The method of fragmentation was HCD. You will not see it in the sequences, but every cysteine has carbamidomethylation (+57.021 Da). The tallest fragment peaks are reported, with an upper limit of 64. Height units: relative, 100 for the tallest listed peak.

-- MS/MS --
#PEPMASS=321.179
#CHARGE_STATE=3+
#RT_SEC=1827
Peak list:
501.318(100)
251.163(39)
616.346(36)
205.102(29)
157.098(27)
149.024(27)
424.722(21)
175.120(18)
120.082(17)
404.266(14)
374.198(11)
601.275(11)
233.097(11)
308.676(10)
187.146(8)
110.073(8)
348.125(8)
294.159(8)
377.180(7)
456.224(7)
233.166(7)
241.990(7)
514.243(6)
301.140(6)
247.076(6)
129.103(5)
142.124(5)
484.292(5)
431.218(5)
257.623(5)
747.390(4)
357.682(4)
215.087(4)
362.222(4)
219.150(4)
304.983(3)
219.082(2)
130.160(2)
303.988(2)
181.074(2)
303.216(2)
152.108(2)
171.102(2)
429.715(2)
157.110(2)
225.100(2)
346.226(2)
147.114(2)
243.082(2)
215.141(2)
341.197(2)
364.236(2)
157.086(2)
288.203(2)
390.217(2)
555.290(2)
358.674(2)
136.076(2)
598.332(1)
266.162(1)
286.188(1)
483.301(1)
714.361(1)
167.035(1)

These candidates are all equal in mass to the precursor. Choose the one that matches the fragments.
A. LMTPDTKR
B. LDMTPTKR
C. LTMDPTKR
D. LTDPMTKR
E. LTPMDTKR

C = LTMDPTKR. Matched b and y ions by option: 7 for A, 7 for B, 11 for C, 8 for D and 8 for E.

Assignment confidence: 0.99
Annotated peaks: {"175.12": "y1+", "303.22": "y2+", "404.27": "y3+", "501.32": "y4+", "251.16": "y4++", "616.35": "y5+", "308.68": "y5++", "747.39": "y6+", "374.20": "y6++", "424.72": "y7++", "215.14": "b2+", "157.11": "y1-H2O+", "286.19": "y2-NH3+", "484.29": "y4-NH3+", "598.33": "y5-H2O+", "187.15": "a2+", "205.10": "TM-CO internal", "215.09": "TM-H2O internal", "219.08": "MD-CO internal", "233.10": "TM internal", "247.08": "MD internal", "348.13": "TMD internal"}
Likely interfering peptide: VFLSHSDR (3+), giving y3+ 377.18, y4+ 514.24, y5+ 601.28, y6+ 714.36